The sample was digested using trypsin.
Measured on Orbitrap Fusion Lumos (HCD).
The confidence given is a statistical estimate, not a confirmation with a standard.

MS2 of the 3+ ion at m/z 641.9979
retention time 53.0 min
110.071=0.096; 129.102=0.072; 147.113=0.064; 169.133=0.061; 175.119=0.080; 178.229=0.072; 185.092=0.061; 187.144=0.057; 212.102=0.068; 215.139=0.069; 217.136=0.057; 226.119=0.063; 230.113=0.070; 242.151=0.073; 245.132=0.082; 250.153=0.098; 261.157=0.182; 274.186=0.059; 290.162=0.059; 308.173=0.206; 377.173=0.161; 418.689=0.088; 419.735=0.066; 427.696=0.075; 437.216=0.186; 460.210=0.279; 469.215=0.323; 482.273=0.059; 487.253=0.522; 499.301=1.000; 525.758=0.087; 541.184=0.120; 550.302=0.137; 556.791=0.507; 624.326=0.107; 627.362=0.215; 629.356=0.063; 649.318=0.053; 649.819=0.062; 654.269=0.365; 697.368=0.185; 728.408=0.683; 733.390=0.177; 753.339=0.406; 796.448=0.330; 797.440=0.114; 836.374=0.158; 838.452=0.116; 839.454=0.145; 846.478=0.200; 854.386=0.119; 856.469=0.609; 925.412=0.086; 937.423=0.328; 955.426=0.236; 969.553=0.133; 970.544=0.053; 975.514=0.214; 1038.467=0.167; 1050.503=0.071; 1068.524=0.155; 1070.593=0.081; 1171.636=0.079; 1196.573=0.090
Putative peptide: HQDC(+57.02)LVTTLQTQPGAVR
Conf.: high
Theoretical neutral mass: 1922.9632 Da | Precursor mass error: +4.5 ppm | Intensity explained: 60% | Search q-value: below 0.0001 | Measured neutral mass: 1922.972 Da
Marked peaks: 110.07 is immonium H | 175.12 is y1 | 187.14 is TL-CO internal | 212.10 is QT-H2O internal | 215.14 is TL internal | 226.12 is QP internal | 230.11 is QT internal | 242.15 is LQ internal | 250.15 is y5^2 | 274.19 is y2 | 377.17 is b6^2 | 418.69 is b7-H2O^2 | 419.74 is y8-H2O^2 | 427.70 is b7^2 | 469.22 is b8-H2O^2 | 482.27 is y5-NH3 | 499.30 is y5 | 525.76 is b9-H2O^2 | 541.18 is b4 | 627.36 is y6 | 649.32 is b11^2 | 649.82 is b11^2 M+1 | 654.27 is b5 | 728.41 is y7 | 753.34 is b6 | 836.37 is b7-H2O | 838.45 is y8-H2O | 854.39 is b7 | 856.47 is y8 | 937.42 is b8-H2O | 955.43 is b8 | 969.55 is y9 | 1050.50 is b9-H2O | 1068.52 is b9 | 1070.59 is y10 | 1171.64 is y11 | 1196.57 is b10
Probable co-eluting peptide: GIHELFVPENK [z=2] - 147.11 is y1 | 261.16 is y2 | 308.17 is b3 | 437.22 is b4 | 487.25 is y4 | 550.30 is b5 | 697.37 is b6 | 733.39 is y6 | 846.48 is y7 | 975.51 is y8